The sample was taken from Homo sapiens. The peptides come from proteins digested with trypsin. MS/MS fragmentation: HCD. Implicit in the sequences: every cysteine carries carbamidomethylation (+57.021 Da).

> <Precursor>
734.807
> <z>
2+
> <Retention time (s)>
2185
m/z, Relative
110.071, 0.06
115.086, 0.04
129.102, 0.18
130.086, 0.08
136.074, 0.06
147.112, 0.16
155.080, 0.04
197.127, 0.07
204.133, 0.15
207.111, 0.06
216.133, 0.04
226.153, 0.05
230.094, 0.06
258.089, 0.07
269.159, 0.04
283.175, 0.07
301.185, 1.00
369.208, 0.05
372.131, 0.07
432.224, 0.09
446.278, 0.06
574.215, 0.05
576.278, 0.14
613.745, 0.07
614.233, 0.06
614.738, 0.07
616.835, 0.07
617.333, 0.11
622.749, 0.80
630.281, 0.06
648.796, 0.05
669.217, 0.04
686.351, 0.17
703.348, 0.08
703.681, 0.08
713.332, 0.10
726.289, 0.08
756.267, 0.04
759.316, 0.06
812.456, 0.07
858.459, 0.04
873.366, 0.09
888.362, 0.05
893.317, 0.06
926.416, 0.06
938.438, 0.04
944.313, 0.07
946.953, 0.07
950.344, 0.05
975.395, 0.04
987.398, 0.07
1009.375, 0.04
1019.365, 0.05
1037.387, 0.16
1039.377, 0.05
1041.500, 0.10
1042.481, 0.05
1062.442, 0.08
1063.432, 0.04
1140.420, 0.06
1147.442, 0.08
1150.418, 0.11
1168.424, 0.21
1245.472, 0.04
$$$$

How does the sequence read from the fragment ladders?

Charge 2+ and m/z 734.807 put the neutral mass of the precursor at 1467.599 Da.

y series, read from the C-terminus, beginning at water plus a proton (19.018):
y1 147.112: +128.094 = K
y2 204.133: +57.021 = G
y3 301.185: +97.052 = P
y4 432.224: +131.039 = M
y6 576.278: +144.054 = a gap, perhaps G + S
y7 713.332: +137.054 = H
y8 873.366: +160.034 = C(+57.02)
y9 987.398: +114.032 = N
y10 1147.442: +160.044 = C(+57.02)
Whole peptide (MH+) minus the last y ion: 321.16 = residues left unassigned

b series from the N-terminal end, starting value H+ (1.007):
b 756.267: +755.260 = residues left unassigned
b 950.344: +194.077 = a gap, perhaps G + H
b 1037.387: +87.043 = S
b 1168.424: +131.037 = M
From the last b ion to the whole peptide (MH+ - H2O): 282.17 = residues left unassigned

Between the cleavages of b 950.344 and y 576.278, by the precursor mass: 57.01 = G

Reading, N- to C-terminus: [321.16 Da]CNCHGSMPGK (unresolved stretches are given as masses).

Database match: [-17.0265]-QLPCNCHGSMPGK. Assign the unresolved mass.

Gap 321.16 -> [-17.0265]-QLP (321.169)
Whole peptide: calculated 1467.606 Da, measured 1467.599.

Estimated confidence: firm
What each peak is: 110.071 imm(H); 129.102 y1-18; 130.086 y1-17; 147.112 y1; 155.080 internal-PG; 197.127 a2; 204.133 y2; 207.111 b2-18; 230.094 internal-PC-28; 258.089 internal-PC; 283.175 y3-18; 301.185 y3; 372.131 internal-PCN; 432.224 y4; 574.215 y10^2; 576.278 y6; 613.745 y11-18^2; 614.233 y11-17^2; 614.738 y11-17^2 M+1; 622.749 y11^2; 669.217 internal-PCNCH; 713.332 y7; 726.289 prec-17^2; 756.267 b6; 873.366 y8; 950.344 b8; 987.398 y9; 1019.365 b9-18; 1037.387 b9; 1147.442 y10; 1150.418 b10-18; 1168.424 b10